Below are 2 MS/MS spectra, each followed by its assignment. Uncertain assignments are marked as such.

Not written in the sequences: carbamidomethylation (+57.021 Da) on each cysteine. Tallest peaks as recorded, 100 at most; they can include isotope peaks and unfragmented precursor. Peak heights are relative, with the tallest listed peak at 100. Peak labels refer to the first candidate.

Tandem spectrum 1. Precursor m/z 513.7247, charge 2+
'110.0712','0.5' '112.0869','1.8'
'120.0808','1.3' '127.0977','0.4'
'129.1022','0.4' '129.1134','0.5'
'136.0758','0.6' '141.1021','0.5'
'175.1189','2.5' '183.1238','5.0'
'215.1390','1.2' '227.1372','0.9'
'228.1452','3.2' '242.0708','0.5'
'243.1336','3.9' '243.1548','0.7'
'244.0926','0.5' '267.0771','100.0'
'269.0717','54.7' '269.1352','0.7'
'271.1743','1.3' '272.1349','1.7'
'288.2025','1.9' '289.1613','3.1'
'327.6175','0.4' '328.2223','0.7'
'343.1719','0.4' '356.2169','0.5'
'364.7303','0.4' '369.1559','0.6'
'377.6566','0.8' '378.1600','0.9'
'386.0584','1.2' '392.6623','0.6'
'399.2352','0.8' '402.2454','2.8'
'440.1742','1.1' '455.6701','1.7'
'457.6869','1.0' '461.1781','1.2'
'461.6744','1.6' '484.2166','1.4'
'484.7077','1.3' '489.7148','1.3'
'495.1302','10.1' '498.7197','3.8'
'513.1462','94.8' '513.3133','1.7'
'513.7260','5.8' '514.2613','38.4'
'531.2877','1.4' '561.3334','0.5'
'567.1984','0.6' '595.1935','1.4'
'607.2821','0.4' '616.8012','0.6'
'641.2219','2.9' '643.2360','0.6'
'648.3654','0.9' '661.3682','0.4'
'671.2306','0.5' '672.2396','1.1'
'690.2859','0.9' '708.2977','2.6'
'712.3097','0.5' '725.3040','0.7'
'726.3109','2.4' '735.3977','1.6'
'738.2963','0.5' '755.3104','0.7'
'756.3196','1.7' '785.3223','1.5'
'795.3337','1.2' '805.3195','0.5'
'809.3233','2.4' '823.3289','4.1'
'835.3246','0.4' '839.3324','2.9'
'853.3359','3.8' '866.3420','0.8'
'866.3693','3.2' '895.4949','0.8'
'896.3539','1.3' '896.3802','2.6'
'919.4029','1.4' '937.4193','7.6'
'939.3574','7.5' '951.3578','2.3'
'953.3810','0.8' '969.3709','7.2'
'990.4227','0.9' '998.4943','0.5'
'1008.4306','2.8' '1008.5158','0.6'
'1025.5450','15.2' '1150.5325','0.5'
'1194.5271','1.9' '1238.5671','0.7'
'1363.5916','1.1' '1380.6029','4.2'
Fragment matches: 112.0869 Imm-R-NH3, 129.1134 Imm-R, 175.1189 y1, 215.1390 a2, 243.1336 b2, 272.1349 y2-NH3, 289.1613 y2, 328.2223 a3, 356.2169 b3, 392.6623 y6++, 402.2454 y3, 513.7260 p++, 671.2306 y5, 738.2963 b6
Candidate: IEISELNR + an iron(III) ion in place of three protons (+52.911 Da) (site open)
Confidence: 40%

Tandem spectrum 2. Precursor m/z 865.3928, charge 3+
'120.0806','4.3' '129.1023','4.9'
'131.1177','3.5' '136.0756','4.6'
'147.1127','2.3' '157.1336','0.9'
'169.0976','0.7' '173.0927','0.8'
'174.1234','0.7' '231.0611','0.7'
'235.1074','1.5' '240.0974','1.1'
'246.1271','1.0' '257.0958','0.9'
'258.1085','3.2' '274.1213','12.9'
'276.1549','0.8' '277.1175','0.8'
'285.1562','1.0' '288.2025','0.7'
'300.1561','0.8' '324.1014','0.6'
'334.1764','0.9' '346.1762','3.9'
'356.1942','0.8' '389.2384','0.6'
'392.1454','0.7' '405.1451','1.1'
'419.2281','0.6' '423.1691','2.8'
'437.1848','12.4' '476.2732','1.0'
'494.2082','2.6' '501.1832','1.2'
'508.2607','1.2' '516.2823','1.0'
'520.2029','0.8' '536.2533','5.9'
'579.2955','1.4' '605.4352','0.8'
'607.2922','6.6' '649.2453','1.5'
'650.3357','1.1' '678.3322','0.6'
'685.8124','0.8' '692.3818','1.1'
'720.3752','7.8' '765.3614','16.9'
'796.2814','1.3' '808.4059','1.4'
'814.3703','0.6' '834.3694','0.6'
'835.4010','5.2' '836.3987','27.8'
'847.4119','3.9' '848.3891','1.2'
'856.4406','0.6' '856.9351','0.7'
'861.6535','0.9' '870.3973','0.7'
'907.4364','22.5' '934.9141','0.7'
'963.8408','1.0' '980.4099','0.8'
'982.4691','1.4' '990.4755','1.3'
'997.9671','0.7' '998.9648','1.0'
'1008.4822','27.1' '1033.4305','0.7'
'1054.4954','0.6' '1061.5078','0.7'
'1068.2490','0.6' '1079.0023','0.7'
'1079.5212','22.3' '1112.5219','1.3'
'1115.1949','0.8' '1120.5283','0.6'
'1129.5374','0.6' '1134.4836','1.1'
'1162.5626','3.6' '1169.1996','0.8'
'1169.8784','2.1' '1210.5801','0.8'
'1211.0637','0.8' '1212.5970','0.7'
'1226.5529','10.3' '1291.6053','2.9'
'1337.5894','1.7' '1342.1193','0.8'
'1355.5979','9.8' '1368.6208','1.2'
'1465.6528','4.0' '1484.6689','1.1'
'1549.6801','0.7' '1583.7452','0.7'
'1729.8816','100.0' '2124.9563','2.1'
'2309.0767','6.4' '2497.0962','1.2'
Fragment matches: 120.0806 Imm-F, 129.1023 y1-H2O, 136.0756 Imm-Y, 147.1127 y1, 173.0927 internal-AT, 240.0974 internal-EQ-H2O, 246.1271 a2, 258.1085 internal-EQ, 274.1213 b2, 276.1549 y2, 277.1175 internal-FE, 300.1561 internal-ALD, 324.1014 internal-CY, 334.1764 internal-YVA, 389.2384 y3, 392.1454 internal-DFE, 405.1451 internal-QEM(ox), 423.1691 internal-CYV, 437.1848 b3, 476.2732 y4, 494.2082 internal-CYVA, 508.2607 a4, 520.2029 internal-DFEQ, 536.2533 b4, 579.2955 a5, 607.2922 b5, 650.3357 y6, 692.3818 a6, 720.3752 b6, 765.3614 y7, 835.4010 b7, 836.3987 y8, 907.4364 y9, 982.4691 b8, 990.4755 y10-H2O, 1008.4822 y10, 1061.5078 y11-H2O, 1079.5212 y11, 1162.5626 y12-CH4SO, 1226.5529 y12, 1291.6053 y13-CH4SO, 1337.5894 y13-H2O, 1355.5979 y13, 1368.6208 b11, 1465.6528 y14-H2O
Candidate: LCYVALDFEQEM(ox)ATAAS(fo)SSSLEK
Confidence: 80%

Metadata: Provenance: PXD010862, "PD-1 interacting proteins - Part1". Organism: Mus musculus. Short-term expanded CD4+ T cells were lysed in n-dodecyl-β-maltoside buffer. Affinity purification was on Strep-Tactin beads with D-biotin elution, then tryptic digestion. Analysis was on an Orbitrap Fusion Lumos using DDA HCD for the spectral library and SWATH-MS for quantification. The proteins were cleaved with trypsin. For these measurements the instrument was Orbitrap Fusion Lumos. The peak lists were processed by MaxQuant, which moves fragments of known charge to their 1+ m/z.